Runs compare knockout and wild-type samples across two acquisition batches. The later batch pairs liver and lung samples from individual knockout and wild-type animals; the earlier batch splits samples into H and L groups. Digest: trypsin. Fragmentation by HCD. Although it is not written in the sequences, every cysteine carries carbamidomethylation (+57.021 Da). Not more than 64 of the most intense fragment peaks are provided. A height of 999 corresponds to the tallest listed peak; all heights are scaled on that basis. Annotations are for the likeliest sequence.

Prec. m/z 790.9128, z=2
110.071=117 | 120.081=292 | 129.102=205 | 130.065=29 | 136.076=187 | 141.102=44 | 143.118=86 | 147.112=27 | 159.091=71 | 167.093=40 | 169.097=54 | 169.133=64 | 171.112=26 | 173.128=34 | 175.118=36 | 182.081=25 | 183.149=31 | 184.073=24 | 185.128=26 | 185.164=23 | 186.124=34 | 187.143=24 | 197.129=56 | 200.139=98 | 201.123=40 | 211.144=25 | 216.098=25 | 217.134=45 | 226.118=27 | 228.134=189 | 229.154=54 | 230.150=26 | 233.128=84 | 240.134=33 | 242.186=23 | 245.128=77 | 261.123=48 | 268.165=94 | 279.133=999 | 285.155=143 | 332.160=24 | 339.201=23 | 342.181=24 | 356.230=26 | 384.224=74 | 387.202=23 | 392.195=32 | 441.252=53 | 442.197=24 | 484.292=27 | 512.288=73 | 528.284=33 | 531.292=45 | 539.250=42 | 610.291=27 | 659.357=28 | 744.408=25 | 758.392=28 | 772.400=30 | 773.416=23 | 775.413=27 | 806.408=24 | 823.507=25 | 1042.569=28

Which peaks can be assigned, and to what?
mz,ion
182.081,y1
279.133,y2
442.197,y3
539.250,y4
610.291,y5
806.408,y7
228.134,b2
285.155,b3
384.224,b4
531.292,b5
775.413,b7
1042.569,b10
261.123,y2-H2O
758.392,b7-NH3
200.139,a2
356.230,a4
141.102,int AP-CO
143.118,int LG-CO
169.097,int AP
169.133,int PV-CO
171.112,int LG
197.129,int PV
217.134,int FP-CO
245.128,int FP
268.165,int PVA
332.160,int APY
342.181,int PFP
392.195,int FPF
441.252,int PFPV
512.288,int PFPVA
528.284,int PVAPY
120.081,imm(F)
136.076,imm(Y)

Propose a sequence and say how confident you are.
NLGVFPFPVAPYPY, 0.99

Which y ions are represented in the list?
y1, y2, y3, y4, y5 and y7.

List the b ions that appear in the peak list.
b2, b3, b4, b5, b7 and b10.